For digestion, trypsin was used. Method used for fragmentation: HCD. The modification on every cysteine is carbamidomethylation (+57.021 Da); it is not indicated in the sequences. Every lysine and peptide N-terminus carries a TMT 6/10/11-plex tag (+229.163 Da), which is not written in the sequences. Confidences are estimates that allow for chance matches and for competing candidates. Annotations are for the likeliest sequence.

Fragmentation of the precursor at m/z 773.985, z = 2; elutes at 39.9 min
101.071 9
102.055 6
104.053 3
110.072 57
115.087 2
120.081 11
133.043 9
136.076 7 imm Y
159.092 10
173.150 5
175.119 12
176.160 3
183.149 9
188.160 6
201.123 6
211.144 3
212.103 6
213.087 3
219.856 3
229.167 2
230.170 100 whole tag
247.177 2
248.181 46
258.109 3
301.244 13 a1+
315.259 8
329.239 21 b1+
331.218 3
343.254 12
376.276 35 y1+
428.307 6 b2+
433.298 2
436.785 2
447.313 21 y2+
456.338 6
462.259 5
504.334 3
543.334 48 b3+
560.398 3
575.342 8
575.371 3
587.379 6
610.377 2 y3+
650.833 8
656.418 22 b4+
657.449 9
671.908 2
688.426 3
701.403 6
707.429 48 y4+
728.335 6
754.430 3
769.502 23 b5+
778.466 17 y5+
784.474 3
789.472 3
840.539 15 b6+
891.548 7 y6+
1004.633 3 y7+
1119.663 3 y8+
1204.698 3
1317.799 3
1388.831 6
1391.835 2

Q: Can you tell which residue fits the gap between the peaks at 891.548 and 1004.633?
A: The gap equals 113.085 and corresponds to leucine or isoleucine (L/I), which has a residue mass of 113.084.

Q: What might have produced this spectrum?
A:
  VVDLLAPYAK (prob. 0.99)

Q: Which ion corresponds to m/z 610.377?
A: The peak at m/z 610.377 comes from y3+, that is, the last 3 residues (YAK), charge 1+.

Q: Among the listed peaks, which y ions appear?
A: y1, y2, y3, y4, y5, y6, y7 and y8.

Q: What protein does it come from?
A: ATP synthase F(1) complex subunit beta, mitochondrial (ATP5F1B, P06576), residues 189 to 198.

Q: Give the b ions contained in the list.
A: b1, b2, b3, b4, b5 and b6.